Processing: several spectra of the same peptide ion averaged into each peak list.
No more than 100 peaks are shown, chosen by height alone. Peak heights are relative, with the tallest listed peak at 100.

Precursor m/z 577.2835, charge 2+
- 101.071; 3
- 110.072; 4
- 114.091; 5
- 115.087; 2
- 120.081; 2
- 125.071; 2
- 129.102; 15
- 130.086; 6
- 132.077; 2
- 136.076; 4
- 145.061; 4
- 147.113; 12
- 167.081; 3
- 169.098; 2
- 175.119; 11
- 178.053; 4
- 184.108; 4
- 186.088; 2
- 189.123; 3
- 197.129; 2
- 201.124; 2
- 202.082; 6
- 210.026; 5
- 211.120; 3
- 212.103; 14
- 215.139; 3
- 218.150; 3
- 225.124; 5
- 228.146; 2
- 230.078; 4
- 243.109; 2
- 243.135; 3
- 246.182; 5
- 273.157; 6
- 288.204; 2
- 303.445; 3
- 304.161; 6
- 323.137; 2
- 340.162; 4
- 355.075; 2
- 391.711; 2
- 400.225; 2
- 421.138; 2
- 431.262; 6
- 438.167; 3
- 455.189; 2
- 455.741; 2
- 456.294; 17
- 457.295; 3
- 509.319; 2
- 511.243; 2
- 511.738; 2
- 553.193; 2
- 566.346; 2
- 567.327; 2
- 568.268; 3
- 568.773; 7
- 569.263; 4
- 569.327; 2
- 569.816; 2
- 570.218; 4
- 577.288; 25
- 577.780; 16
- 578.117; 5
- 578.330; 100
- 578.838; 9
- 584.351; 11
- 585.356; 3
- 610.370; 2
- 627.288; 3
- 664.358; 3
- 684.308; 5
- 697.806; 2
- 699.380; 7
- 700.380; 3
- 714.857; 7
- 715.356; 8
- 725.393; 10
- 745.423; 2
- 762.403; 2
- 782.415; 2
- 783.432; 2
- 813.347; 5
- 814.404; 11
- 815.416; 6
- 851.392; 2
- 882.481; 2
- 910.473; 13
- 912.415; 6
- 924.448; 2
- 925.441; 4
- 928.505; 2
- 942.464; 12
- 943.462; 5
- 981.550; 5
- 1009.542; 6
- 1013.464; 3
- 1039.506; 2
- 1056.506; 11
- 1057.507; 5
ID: PNQDDQPALR
Confidence: very high, 99%
Mods: none | Elemental formula: C47H76N16O18 | Calculated monoisotopic mass: 1152.5523 Da
Matched peaks: immonium Q 101.071, y1+ 175.119, a2+ 184.108, b2+ 212.103, y2+ 288.204, b3-NH3+ 323.137, b3+ 340.162, b4-NH3+ 438.167, b4+ 455.189, y4+ 456.294, y4+ isotope 457.295, b5-NH3+ 553.193, y5-NH3+ 567.327, precursor-NH3++ 568.773, b5+ 570.218, precursor++ 577.288, y5+ 584.351, y5+ isotope 585.356, y6+ 699.380, y6+ isotope 700.380, y7+ 814.404, y7+ isotope 815.416, y8-H2O+ 924.448, y8-NH3+ 925.441, y8+ 942.464, y8+ isotope 943.462, y9+ 1056.506, y9+ isotope 1057.507

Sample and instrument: The sample derives from Escherichia coli. Fragmentation technique: HCD.